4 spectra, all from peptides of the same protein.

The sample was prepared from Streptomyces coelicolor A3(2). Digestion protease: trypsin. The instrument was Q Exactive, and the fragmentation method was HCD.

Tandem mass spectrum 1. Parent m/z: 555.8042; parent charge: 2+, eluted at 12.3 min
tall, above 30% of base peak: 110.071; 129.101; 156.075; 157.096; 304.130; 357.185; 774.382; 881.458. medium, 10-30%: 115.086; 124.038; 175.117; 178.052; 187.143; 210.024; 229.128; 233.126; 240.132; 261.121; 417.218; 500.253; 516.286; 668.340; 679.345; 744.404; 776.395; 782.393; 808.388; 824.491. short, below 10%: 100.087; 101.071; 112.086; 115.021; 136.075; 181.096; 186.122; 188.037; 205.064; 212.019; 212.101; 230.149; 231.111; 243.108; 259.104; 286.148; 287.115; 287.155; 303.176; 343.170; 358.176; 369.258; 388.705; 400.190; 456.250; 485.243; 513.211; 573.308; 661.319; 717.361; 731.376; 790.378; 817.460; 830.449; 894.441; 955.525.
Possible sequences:
1. TKVLRPEMH 99%
Assigned peaks: 110.07 = imm H, 112.09 = imm R-NH3, 156.08 = y1, 230.15 = b2, 287.12 = y2, 513.21 = y4, 782.39 = y6, 824.49 = b7, 881.46 = y7, 955.53 = b8

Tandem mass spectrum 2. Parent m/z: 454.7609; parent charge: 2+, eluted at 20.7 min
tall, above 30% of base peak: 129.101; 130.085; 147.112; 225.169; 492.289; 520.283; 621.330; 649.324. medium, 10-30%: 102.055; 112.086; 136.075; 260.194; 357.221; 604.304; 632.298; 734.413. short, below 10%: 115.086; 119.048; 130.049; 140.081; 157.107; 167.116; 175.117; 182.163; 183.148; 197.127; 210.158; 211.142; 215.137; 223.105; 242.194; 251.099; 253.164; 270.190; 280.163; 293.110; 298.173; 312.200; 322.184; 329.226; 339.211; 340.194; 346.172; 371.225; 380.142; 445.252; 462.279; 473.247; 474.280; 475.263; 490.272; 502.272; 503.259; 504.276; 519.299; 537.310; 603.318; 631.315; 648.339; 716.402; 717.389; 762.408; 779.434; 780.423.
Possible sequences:
1. RLSYEIK 98%
Assigned peaks: 102.06 = imm E, 112.09 = imm R-NH3, 129.10 = y1-H2O, 130.09 = y1-NH3, 136.08 = imm Y, 147.11 = y1, 223.11 = SY-CO internal, 242.19 = a2, 251.10 = SY internal, 253.16 = b2-NH3, 260.19 = y2, 270.19 = b2, 293.11 = YE internal, 329.23 = a3, 339.21 = b3-H2O, 340.19 = b3-NH3, 357.22 = b3, 371.23 = y3-H2O, 380.14 = SYE internal, 492.29 = a4, 502.27 = b4-H2O, 503.26 = b4-NH3, 520.28 = b4, 621.33 = a5, 631.32 = b5-H2O, 632.30 = b5-NH3, 649.32 = b5, 734.41 = a6, 762.41 = b6

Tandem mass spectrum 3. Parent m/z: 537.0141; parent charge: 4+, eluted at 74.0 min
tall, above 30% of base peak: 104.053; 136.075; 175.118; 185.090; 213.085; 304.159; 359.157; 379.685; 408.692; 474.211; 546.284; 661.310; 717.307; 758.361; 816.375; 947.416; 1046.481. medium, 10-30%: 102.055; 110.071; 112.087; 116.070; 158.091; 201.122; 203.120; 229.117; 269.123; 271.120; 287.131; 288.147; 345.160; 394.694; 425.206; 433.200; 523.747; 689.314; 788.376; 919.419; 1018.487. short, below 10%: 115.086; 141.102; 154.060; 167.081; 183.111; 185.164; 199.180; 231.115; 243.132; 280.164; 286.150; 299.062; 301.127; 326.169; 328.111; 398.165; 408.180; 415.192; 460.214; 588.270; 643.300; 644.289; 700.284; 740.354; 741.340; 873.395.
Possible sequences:
1. MRHYEVMVILDPDLEER 99%
Assigned peaks: 102.06 = imm E, 104.05 = imm M, 110.07 = imm H, 112.09 = imm R-NH3, 136.08 = imm Y, 158.09 = y1-NH3, 175.12 = y1, 185.09 = DP-CO internal, 201.12 = EV-CO internal, 203.12 = VM-CO internal, 213.09 = DP internal, 229.12 = EV internal, 231.12 = VM internal, 243.13 = LE internal, 271.12 = b2-NH3, 286.15 = y2-H2O, 287.13 = y2-NH3, 288.15 = b2, 301.13 = HY internal, 304.16 = y2, 326.17 = LDP internal, 328.11 = DPD internal, 359.16 = b5^2, 379.69 = y6^2, 408.18 = b3-NH3, 408.69 = b6^2, 415.19 = y3-H2O, 425.21 = b3, 433.20 = y3, 474.21 = b7^2, 523.75 = b8^2, 546.28 = y4, 588.27 = b4, 643.30 = y5-H2O, 644.29 = y5-NH3, 661.31 = y5, 689.31 = a5, 700.28 = b5-NH3, 717.31 = b5, 740.35 = y6-H2O, 741.34 = y6-NH3, 758.36 = y6, 788.38 = a6, 816.38 = b6, 873.40 = y7, 919.42 = a7, 947.42 = b7, 1018.49 = a8, 1046.48 = b8

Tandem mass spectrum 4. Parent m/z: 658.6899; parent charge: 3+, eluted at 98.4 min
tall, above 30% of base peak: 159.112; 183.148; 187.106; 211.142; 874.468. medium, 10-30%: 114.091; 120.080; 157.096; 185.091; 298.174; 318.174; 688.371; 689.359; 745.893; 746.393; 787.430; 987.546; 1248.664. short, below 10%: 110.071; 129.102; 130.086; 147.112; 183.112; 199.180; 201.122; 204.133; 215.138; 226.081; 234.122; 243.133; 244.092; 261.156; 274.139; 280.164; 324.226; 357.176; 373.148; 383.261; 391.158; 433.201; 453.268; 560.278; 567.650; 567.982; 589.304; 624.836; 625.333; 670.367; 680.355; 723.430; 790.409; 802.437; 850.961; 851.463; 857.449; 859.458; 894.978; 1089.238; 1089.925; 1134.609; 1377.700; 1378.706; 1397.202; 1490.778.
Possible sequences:
1. SVSPLIENFLSVVRDGGGK 99%
Assigned peaks: 120.08 = imm F, 129.10 = y1-H2O, 130.09 = y1-NH3, 147.11 = y1, 157.10 = SP-CO internal, 159.11 = a2, 183.11 = LS-H2O internal, 183.15 = PL-CO internal, 185.09 = SP internal, 187.11 = b2, 201.12 = LS internal, 204.13 = y2, 211.14 = PL internal, 215.14 = IE-CO internal, 226.08 = EN-H2O internal, 243.13 = IE internal, 244.09 = EN internal, 261.16 = y3, 274.14 = b3, 280.16 = SPL-H2O internal, 298.17 = SPL internal, 318.17 = y4, 324.23 = PLI internal, 357.18 = IEN internal, 373.15 = ENF-H2O internal, 391.16 = ENF internal, 433.20 = y5, 453.27 = PLIE internal, 589.30 = y6, 624.84 = y12^2, 625.33 = y12^2 13C, 670.37 = y7-H2O, 680.36 = y13-H2O^2, 688.37 = y7, 689.36 = y13^2, 745.89 = y14^2, 746.39 = y14^2 13C, 787.43 = y8, 802.44 = y15^2, 850.96 = y16^2, 851.46 = y16^2 13C, 857.45 = b16^2, 874.47 = y9, 987.55 = y10, 1134.61 = y11, 1248.66 = y12, 1377.70 = y13, 1378.71 = y13 13C, 1490.78 = y14

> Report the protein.
Small ribosomal subunit protein bS6 (rpsF, Q9X8U2).

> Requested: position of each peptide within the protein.
MRHYEVMVILDPDLEER (1-17), SVSPLIENFLSVVRDGGGK (18-36), RLSYEIK (47-53), TKVLRPEMH (88-96).

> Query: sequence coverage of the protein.
Residue count: 52 covered of 96 total (54%).